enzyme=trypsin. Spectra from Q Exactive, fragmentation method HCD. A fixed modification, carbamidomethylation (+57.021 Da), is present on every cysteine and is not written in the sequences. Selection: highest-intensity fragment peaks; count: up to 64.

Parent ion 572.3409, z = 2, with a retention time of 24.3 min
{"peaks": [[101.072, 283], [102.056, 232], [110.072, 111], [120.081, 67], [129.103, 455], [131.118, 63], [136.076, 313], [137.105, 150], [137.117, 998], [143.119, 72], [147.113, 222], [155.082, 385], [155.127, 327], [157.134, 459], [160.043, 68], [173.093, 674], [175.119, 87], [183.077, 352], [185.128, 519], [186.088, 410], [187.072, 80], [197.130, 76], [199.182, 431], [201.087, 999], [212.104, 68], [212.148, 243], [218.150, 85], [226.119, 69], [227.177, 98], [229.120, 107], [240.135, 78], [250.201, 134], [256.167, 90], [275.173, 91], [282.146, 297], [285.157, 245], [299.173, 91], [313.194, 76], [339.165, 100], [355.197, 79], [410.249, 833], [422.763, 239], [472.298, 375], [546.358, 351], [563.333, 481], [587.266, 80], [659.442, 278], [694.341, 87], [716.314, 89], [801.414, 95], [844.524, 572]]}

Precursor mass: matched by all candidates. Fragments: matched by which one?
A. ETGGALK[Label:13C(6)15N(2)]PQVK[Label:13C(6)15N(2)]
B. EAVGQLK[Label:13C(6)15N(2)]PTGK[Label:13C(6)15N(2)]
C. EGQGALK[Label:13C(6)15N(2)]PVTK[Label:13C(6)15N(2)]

B
For the b and y ions, the match counts are 1 for A, 10 for B and 2 for C.

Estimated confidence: almost certain, 99%
Labelled peaks: 201.09 [b2], 137.12 [y1-H2O], 410.25 [y4], 173.09 [a2], 844.52 [y8], 563.33 [precursor-H2O(2+)], 186.09 [int GQ], 472.30 [y9(2+)], 183.08 [b2-H2O], 546.36 [y5], 155.13 [y1], 282.15 [b3-H2O], 101.07 [imm. Q], 659.44 [y6], 285.16 [int VGQ], 212.15 [y2], 422.76 [y8(2+)], 102.06 [a1], 250.20 [int LK[Label:13C(6)15N(2)]], 339.17 [b4-H2O], 299.17 [int GQL], 313.19 [y3]